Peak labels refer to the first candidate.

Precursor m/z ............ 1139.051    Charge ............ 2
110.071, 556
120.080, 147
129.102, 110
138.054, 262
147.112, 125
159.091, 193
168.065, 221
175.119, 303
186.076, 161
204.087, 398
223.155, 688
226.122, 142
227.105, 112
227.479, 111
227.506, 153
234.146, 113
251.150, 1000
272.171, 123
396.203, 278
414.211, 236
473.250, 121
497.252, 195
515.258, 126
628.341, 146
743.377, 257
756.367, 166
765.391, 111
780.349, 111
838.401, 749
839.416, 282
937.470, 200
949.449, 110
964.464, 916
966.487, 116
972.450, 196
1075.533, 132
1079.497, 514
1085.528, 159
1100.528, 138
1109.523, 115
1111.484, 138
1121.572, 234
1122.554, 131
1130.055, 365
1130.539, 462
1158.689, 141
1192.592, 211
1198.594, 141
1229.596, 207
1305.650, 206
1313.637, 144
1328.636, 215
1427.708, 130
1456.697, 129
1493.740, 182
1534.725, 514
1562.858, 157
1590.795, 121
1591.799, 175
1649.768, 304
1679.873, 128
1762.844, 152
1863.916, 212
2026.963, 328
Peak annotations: 110.071 (Imm-H), 120.080 (Imm-F), 175.119 (y1), 223.155 (a2), 251.150 (b2), 396.203 (b3-H2O), 414.211 (b3), 473.250 (y4), 497.252 (b4-H2O), 515.258 (b4), 628.341 (b5), 743.377 (b6), 780.349 (y6), 839.416 (b8-H2O), 964.464 (y8), 972.450 (b9), 1079.497 (y9), 1085.528 (b10), 1130.055 (p-H2O^2+), 1130.539 (p-NH3^2+), 1192.592 (y10), 1198.594 (b11), 1305.650 (y11), 1313.637 (b12), 1534.725 (y14), 1649.768 (y15), 1762.844 (y16), 1863.916 (y17), 2026.963 (y18)
ID: HLYTLDGGDIIN(+0.98)ALC(+57.02)FSPNR
P(correct): 0.98
Chemical formula: C100H153N27O32S | Theoretical neutral mass: 2276.0896 Da | Explained intensity: 60% | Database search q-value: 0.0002 | Taxon: Bos taurus | Order not shown by the fragments: H1-L2, G7-D9, A13-L14, C15-F16, S17-N19

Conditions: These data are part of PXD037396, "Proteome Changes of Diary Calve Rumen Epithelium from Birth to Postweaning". Sample: Bos taurus. Recorded for this sample: strain: Holstein; material: rumen epithelium. enzyme=trypsin. Fragmentation was carried out by HCD, with Q Exactive HF as the instrument.